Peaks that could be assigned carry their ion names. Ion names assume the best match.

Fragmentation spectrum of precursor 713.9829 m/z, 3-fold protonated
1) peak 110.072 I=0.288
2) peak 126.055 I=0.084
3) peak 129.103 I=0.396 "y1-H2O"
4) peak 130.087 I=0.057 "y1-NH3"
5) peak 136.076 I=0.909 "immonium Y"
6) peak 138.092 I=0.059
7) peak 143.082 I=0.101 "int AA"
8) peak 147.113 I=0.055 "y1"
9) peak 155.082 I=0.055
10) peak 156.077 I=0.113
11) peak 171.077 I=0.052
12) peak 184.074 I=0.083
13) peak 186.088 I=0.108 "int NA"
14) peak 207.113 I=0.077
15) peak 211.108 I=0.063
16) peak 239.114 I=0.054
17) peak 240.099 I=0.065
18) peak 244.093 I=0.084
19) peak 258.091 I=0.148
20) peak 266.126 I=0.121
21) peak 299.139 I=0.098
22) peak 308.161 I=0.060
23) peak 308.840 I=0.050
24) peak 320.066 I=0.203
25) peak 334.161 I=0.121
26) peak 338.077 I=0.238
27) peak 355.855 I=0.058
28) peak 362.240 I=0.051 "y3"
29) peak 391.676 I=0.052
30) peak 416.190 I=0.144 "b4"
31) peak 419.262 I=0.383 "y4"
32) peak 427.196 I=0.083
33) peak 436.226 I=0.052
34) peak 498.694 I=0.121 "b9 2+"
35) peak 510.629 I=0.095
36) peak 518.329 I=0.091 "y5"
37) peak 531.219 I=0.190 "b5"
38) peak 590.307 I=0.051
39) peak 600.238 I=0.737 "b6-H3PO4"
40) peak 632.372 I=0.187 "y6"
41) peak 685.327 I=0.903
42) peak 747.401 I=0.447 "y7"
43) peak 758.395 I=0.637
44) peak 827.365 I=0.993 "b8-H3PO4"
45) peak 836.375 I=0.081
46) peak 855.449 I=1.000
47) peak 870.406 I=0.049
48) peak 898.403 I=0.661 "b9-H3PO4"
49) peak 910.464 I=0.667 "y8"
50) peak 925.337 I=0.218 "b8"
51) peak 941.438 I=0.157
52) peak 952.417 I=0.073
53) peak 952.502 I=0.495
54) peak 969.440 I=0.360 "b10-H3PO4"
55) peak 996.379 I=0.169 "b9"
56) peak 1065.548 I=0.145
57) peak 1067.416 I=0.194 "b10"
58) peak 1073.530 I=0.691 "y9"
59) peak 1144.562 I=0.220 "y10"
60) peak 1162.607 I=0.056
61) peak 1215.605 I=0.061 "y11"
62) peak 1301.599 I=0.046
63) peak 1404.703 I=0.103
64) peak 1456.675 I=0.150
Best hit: RGSDDS[Phospho]INAAYYDNVGSKK (0.99)
Modifications: phosphorylation on S6
Monoisotopic mass: 2138.9270 Da
Matched intensity: 56%
Bond coverage: 12 of 18
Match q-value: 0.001
Source protein: Uncharacterized protein (A0A913Y8P7)
Protein positions: 2297-2315
Measured neutral mass: 2138.927 Da

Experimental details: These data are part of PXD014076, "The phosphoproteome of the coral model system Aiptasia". Taxonomy: Exaiptasia diaphana. Experimental condition: material: whole anemones; extract: TiO2 phosphopeptide enrichment after high pH fractionation. The proteins underwent trypsin digestion. Fragment m/z values are singly charged equivalents where a charge could be assigned, and as recorded otherwise.